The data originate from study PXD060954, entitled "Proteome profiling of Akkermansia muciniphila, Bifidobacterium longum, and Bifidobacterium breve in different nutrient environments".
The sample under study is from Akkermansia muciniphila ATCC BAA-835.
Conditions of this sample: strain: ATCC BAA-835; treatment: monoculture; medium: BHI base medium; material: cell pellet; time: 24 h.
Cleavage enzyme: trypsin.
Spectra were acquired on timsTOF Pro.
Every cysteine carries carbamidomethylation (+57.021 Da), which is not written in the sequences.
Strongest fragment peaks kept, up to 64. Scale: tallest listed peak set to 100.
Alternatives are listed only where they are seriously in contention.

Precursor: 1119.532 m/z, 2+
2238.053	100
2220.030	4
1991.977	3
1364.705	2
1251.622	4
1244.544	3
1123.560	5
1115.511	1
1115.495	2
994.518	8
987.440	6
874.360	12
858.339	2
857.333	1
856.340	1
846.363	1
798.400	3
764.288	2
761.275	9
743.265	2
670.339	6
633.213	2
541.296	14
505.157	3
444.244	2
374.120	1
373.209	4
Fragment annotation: 373.209 y3+ +PEK, 444.244 y4+ +A, 541.296 y5+ +P, 670.339 y6+ +E, 798.400 y7+ +Q, 994.518 y9+ +PV, 1123.560 y10+ +E, 1251.622 y11+ +Q, 1364.705 y12+ +I, 1991.977 y17+, 505.157 b4+, 633.213 b5+ +Q, 761.275 b6+ +Q, 874.360 b7+ +I, 987.440 b8+ +I, 1115.511 b9+ +Q, 1244.544 b10+ +E, 743.265 b6-H2O+, 856.340 b7-H2O+, 857.333 b7-NH3+, 846.363 a7+, 2238.053 precursor+, 374.120 internal-DEE
Putative peptide: MDEEQQIIQEPVQEPAPEK (almost certain)
PTMs: none
Calculated monoisotopic mass: 2237.0522 Da
Explained intensity: 95%
Cleavages seen: 13 of 18
Source protein: DUF4870 domain-containing protein (Amuc_2134, B2UPR5)
Residues: 1-19
Neutral mass: 2237.049 Da
Stretches of unproven order: M1-D2, P11-V12, P17-K19